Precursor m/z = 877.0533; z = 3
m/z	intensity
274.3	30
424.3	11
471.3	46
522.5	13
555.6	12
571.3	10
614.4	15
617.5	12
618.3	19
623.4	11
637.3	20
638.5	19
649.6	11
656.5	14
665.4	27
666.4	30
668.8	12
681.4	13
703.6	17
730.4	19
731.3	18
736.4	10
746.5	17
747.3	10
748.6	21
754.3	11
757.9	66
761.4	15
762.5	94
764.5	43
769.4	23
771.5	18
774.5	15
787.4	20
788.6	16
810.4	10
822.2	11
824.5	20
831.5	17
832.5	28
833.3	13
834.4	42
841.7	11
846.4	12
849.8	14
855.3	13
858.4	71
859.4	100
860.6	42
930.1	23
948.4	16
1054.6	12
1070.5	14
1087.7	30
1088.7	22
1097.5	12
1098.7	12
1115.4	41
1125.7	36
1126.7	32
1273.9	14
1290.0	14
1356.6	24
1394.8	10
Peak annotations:
757.9 → y(13)^2
834.4 → y(6)
1115.4 → b(11)
832.5 → b(17)-H2O^2
1356.6 → b(14)
930.1 → y(16)^2
637.3 → y(10)^2
771.5 → b(8)
948.4 → y(7)
1097.5 → b(11)-H2O
822.2 → y(14)^2
754.3 → b(8)-NH3
623.4 → y(4)
841.7 → b(17)^2
Rank 1: DVNNDGGVDTQPGSPDLNPNFDWR
How sure: very likely, 90%
Mods: none
Calculated mass: 2628.1477 Da
Intensity explained: 23%
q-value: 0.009
Protein: Porin (MXAN_3553, Q1D6H7)
Protein positions: 382-405
Taxon: Myxococcus xanthus
Observed mass: 2628.138 Da
Residues whose order the peaks leave open: D1-V8, D9-T10, P12-S14, P15-L17, P19-N20, F21-R24

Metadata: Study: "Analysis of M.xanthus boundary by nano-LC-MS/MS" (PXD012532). The sample derives from Myxococcus xanthus DK 1622. Experimental condition: strain: DK1622; material: colony cells from interaction zone; medium: CTT agar (1.5%); pairing: wild type with wild type (non-boundary); genotype: wild type. Protease for the digest: trypsin. Peptides were fragmented with CID and the spectra were recorded on LTQ Orbitrap Velos. Fragment m/z values are accurate only to about 0.5.